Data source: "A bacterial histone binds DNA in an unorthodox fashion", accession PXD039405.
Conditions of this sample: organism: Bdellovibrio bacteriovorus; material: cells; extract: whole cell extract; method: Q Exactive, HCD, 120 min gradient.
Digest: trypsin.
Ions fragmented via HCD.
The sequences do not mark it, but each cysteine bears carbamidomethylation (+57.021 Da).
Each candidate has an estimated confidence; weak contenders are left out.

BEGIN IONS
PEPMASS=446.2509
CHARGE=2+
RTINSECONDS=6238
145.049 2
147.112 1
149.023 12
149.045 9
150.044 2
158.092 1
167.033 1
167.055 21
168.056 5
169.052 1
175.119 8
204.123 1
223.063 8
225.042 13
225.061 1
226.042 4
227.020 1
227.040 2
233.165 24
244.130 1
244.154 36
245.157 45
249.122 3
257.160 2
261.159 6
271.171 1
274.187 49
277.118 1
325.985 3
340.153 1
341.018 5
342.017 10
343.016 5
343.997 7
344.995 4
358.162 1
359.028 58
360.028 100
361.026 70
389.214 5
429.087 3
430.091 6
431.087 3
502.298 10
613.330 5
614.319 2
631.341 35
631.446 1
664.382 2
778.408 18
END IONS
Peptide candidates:
1) LFELDVR (0.99)
PTMs: none
Error: +1.2 ppm
Bond coverage: 6 of 6
Precursor neutral mass: 890.487 Da
Order not fixed by the main ion series: none
Fragment assignments:
ion	m/z
y1-NH3	158.092
y1	175.119
a2	233.165
y2-NH3	257.160
b2	261.159
y2	274.187
internal-ELD	358.162
y3	389.214
y4	502.298
y5-H2O	613.330
y5-NH3	614.319
y5	631.341
y6	778.408